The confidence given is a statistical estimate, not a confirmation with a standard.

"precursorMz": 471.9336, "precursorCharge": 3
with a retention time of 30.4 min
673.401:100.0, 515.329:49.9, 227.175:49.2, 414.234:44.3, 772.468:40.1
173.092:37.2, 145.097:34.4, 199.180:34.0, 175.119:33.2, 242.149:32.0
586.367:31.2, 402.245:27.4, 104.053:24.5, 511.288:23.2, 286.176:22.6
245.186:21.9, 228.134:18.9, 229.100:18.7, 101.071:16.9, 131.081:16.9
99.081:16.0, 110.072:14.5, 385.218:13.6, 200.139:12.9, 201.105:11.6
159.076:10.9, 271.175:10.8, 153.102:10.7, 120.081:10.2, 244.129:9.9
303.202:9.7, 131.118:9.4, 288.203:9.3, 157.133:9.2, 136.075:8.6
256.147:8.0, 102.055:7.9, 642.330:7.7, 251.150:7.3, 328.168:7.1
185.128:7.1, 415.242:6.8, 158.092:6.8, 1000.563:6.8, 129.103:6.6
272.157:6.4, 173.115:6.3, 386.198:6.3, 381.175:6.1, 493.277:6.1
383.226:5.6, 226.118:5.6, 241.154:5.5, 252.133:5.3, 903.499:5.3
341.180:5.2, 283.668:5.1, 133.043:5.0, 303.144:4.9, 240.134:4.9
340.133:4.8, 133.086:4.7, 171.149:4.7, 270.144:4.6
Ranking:
* TALQPMVSALNIR: 0.99
Matched intensity: 69% | Bond coverage: 11 of 12 | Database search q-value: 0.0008 | Organism: Homo sapiens | Neutral mass: 1412.779 Da
Fragment matches: imm Q at 101.071 | imm M at 104.053 | internal SA-CO at 131.081 | a2 at 145.097 | internal AL-CO at 157.133 | y1-NH3 at 158.092 | internal SA at 159.076 | b2 at 173.092 | y1 at 175.119 | internal AL at 185.128 | internal LN-CO at 200.139 | internal PM-CO at 201.105 | internal QP at 226.118 | internal LN at 228.134 | internal PM at 229.100 | internal LQ at 242.149 | y2-NH3 at 271.175 | b3 at 286.176 | y2 at 288.203 | internal PMV at 328.168 | y3-NH3 at 385.218 | y3 at 402.245 | b4 at 414.234 | b5-H2O at 493.277 | b5 at 511.288 | y4 at 515.329 | y5 at 586.367 | b6 at 642.330 | y6 at 673.401 | y7 at 772.468 | y8 at 903.499 | y9 at 1000.563

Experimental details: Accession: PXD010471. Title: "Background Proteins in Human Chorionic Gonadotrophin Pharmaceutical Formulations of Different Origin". This one is from Homo sapiens. Peptides were produced with trypsin as the protease. Fragmentation by HCD; spectra measured on Q Exactive.